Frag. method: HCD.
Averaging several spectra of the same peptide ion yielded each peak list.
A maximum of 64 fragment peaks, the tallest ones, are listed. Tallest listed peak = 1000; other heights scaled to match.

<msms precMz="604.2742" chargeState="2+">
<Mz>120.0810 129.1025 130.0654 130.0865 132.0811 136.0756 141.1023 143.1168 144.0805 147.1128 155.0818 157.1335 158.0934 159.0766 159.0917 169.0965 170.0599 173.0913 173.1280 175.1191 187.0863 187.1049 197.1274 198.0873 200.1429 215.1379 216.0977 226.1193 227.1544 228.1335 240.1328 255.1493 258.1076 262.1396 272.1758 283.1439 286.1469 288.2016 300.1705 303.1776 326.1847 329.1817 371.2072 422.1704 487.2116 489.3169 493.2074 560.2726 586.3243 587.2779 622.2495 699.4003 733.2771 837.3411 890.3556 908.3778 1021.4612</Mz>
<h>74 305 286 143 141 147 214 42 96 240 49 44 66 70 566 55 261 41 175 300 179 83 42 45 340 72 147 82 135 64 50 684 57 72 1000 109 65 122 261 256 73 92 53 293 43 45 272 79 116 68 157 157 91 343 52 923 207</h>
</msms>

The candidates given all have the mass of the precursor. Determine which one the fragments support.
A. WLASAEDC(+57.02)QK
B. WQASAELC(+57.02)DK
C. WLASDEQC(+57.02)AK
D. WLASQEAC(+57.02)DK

(D)
Matched fragment ions of the b and y series: 6 for A, 4 for B, 6 for C and 10 for D.

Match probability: 0.99
Peak annotations:
y1-H2O	129.1025
y1-NH3	130.0865
y1	147.1128
int AS	159.0766
immonium W	159.0917
int SQ-H2O	198.0873
int SQ	216.0977
int QE	258.1076
y2	262.1396
a2	272.1758
b2	300.1705
b3	371.2072
y3	422.1704
y4	493.2074
y5	622.2495
y6-NH3	733.2771
y7	837.3411
y8	908.3778
y9	1021.4612